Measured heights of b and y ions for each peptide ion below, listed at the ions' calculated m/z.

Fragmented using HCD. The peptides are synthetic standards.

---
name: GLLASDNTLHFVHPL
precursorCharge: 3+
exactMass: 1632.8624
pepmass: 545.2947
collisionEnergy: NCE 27
ms2:
- [132.102, 9, "y1"]
- [171.113, 28, "b2"]
- [229.155, 56, "y2"]
- [284.197, 22, "b3"]
- [355.234, 4, "b4"]
- [366.214, 7, "y3"]
- [375.208, 2, "y6^2"]
- [465.282, 2, "y4"]
- [539.296, 11, "y9^2"]
- [596.809, 8, "y10^2"]
- [612.350, 8, "y5"]
- [640.325, 67, "y11^2"]
- [675.844, 100, "y12^2"]
- [732.386, 54, "y13^2"]
- [749.409, 10, "y6"]
- [862.493, 3, "y7"]
- [963.541, 1, "y8"]

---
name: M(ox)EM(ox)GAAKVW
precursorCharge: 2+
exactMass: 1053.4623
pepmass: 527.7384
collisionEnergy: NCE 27
ms2:
- [205.097, 100, "y1"]
- [277.085, 42, "b2"]
- [304.166, 46, "y2"]
- [376.159, 11, "b7^2"]
- [389.699, 12, "y7^2"]
- [424.121, 27, "b3"]
- [425.694, 23, "b8^2"]
- [432.261, 18, "y3"]
- [454.221, 6, "y8^2"]
- [481.142, 6, "b4"]
- [503.298, 24, "y4"]
- [552.179, 21, "b5"]
- [623.216, 36, "b6"]
- [631.356, 46, "y6"]
- [751.311, 28, "b7"]
- [778.392, 49, "y7"]
- [850.380, 67, "b8"]
- [907.434, 11, "y8"]

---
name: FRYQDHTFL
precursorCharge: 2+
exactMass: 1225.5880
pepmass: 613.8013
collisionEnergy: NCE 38
ms2:
- [132.102, 2, "y1"]
- [279.170, 7, "y2"]
- [298.153, 1, "b4^2"]
- [304.177, 7, "b2"]
- [355.666, 1, "b5^2"]
- [424.196, 32, "b6^2"]
- [467.240, 3, "b3"]
- [474.720, 13, "b7^2"]
- [548.254, 5, "b8^2"]
- [595.299, 9, "b4"]
- [710.326, 100, "b5"]
- [847.385, 13, "b6"]

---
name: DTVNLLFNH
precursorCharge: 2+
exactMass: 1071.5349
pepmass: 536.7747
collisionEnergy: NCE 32
ms2:
- [156.077, 95, "y1"]
- [217.082, 86, "b2"]
- [270.120, 97, "y2"]
- [417.188, 100, "y3"]
- [530.272, 89, "y4"]
- [543.277, 25, "b5"]
- [643.356, 70, "y5"]
- [757.399, 71, "y6"]

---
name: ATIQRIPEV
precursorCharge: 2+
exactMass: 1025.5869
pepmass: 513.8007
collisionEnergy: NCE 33
ms2:
- [118.086, 16, "y1"]
- [173.092, 29, "b2"]
- [247.129, 7, "y2"]
- [285.672, 6, "b5^2"]
- [286.176, 14, "b3"]
- [342.214, 3, "b6^2"]
- [344.182, 70, "y3"]
- [390.740, 3, "b7^2"]
- [414.235, 2, "b4"]
- [427.758, 6, "y7^2"]
- [455.261, 2, "b8^2"]
- [457.266, 5, "y4"]
- [570.336, 72, "b5"]
- [613.367, 37, "y5"]
- [683.420, 51, "b6"]
- [741.425, 100, "y6"]
- [854.509, 73, "y7"]
- [909.515, 20, "b8"]
- [955.557, 5, "y8"]

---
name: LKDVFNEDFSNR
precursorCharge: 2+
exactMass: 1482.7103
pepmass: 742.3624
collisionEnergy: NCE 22
ms2:
- [175.119, 7, "y1"]
- [242.186, 67, "b2"]
- [289.162, 6, "y2"]
- [357.213, 37, "b3"]
- [376.194, 17, "y3"]
- [456.282, 42, "b4"]
- [523.262, 42, "y4"]
- [603.350, 26, "b5"]
- [621.773, 1, "y10^2"]
- [638.289, 27, "y5"]
- [685.820, 55, "y11^2"]
- [717.393, 10, "b6"]
- [767.332, 23, "y6"]
- [846.436, 8, "b7"]
- [881.375, 46, "y7"]
- [961.463, 22, "b8"]
- [1028.443, 75, "y8"]
- [1108.531, 4, "b9"]
- [1127.512, 25, "y9"]
- [1195.563, 2, "b10"]
- [1242.539, 100, "y10"]
- [1309.606, 3, "b11"]

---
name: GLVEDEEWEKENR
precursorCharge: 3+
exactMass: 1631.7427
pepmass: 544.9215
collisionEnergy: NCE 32
ms2:
- [171.113, 39, "b2"]
- [175.119, 25, "y1"]
- [270.181, 9, "b3"]
- [289.162, 21, "y2"]
- [399.224, 5, "b4"]
- [418.204, 18, "y3"]
- [431.214, 13, "y6^2"]
- [495.736, 10, "y7^2"]
- [546.299, 34, "y4"]
- [560.257, 19, "y8^2"]
- [617.770, 65, "y9^2"]
- [675.342, 29, "y5"]
- [682.292, 100, "y10^2"]
- [731.826, 77, "y11^2"]
- [861.421, 32, "y6"]
- [990.464, 15, "y7"]
- [1119.506, 3, "y8"]
- [1234.533, 10, "y9"]

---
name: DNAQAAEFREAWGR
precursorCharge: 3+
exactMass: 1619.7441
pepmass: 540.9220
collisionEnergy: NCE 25
ms2:
- [230.077, 26, "b2"]
- [301.114, 16, "b3"]
- [387.704, 1, "y6^2"]
- [429.173, 2, "b4"]
- [461.238, 11, "y7^2"]
- [500.210, 2, "b5"]
- [525.759, 11, "y8^2"]
- [561.278, 40, "y9^2"]
- [596.797, 100, "y10^2"]
- [660.826, 62, "y11^2"]
- [696.344, 70, "y12^2"]

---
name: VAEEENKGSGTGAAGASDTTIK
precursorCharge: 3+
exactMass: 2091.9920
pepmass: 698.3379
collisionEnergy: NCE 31
ms2:
- [147.113, 8, "y1"]
- [171.113, 55, "b2"]
- [260.197, 5, "y2"]
- [300.155, 12, "b3"]
- [361.245, 6, "y3"]
- [368.198, 2, "y7^2"]
- [429.198, 6, "b4"]
- [432.227, 6, "y9^2"]
- [462.292, 12, "y4"]
- [501.230, 1, "b10^2"]
- [551.754, 3, "b11^2"]
- [558.241, 6, "b5"]
- [577.319, 6, "y5"]
- [580.265, 11, "b12^2"]
- [615.784, 7, "b13^2"]
- [651.302, 3, "b14^2"]
- [664.351, 33, "y6"]
- [672.284, 3, "b6"]
- [679.813, 1, "b15^2"]
- [711.365, 5, "y16^2"]
- [735.388, 22, "y7"]
- [768.387, 9, "y17^2"]
- [792.410, 100, "y8"]
- [800.378, 1, "b7"]
- [832.908, 10, "y18^2"]
- [857.400, 3, "b8"]
- [863.447, 49, "y9"]
- [897.429, 17, "y19^2"]
- [934.484, 10, "y10"]
- [944.432, 8, "b9"]
- [961.951, 33, "y20^2"]
- [991.505, 16, "y11"]
- [997.469, 23, "y21^2"]
- [1001.453, 4, "b10"]
- [1092.553, 2, "y12"]
- [1102.501, 3, "b11"]
- [1149.575, 3, "y13"]
- [1159.523, 3, "b12"]
- [1230.560, 3, "b13"]
- [1236.607, 2, "y14"]
- [1293.628, 7, "y15"]

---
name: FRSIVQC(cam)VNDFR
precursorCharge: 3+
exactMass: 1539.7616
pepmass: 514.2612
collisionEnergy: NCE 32
ms2:
- [175.119, 14, "y1"]
- [219.111, 1, "y3^2"]
- [276.132, 2, "y4^2"]
- [302.184, 5, "b5^2"]
- [304.177, 4, "b2"]
- [322.187, 100, "y2"]
- [366.214, 7, "b6^2"]
- [391.209, 9, "b3"]
- [405.682, 1, "y6^2"]
- [437.214, 12, "y3"]
- [446.229, 6, "b7^2"]
- [504.293, 59, "b4"]
- [551.257, 73, "y4"]
- [603.361, 68, "b5"]
- [650.326, 47, "y5"]
- [731.420, 36, "b6"]
- [810.356, 48, "y6"]
- [891.451, 16, "b7"]
- [938.415, 10, "y7"]

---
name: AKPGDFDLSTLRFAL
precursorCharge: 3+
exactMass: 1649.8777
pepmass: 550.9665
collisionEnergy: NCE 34
ms2:
- [132.102, 36, "y1"]
- [200.139, 46, "b2"]
- [203.139, 10, "y2"]
- [350.207, 3, "y3"]
- [354.214, 4, "b4"]
- [360.724, 4, "y6^2"]
- [366.172, 2, "b7^2"]
- [404.240, 1, "y7^2"]
- [469.241, 5, "b5"]
- [506.309, 39, "y4"]
- [616.309, 4, "b6"]
- [619.393, 67, "y5"]
- [651.346, 5, "b12^2"]
- [720.440, 87, "y6"]
- [724.880, 4, "b13^2"]
- [726.380, 6, "y13^2"]
- [731.336, 59, "b7"]
- [760.399, 2, "b14^2"]
- [807.472, 100, "y7"]
- [844.420, 11, "b8"]
- [920.556, 12, "y8"]
- [931.452, 2, "b9"]
- [1032.500, 1, "b10"]
- [1035.583, 4, "y9"]
- [1182.652, 2, "y10"]
- [1297.679, 2, "y11"]
- [1354.700, 3, "y12"]

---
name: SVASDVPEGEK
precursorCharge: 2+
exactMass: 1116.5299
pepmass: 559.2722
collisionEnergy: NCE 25
ms2:
- [187.108, 48, "b2"]
- [258.145, 14, "b3"]
- [333.177, 3, "y3"]
- [345.177, 5, "b4"]
- [460.204, 3, "b5"]
- [466.222, 7, "y9^2"]
- [559.272, 57, "y5"]
- [658.341, 10, "y6"]
- [773.368, 15, "y7"]
- [860.400, 34, "y8"]
- [931.437, 100, "y9"]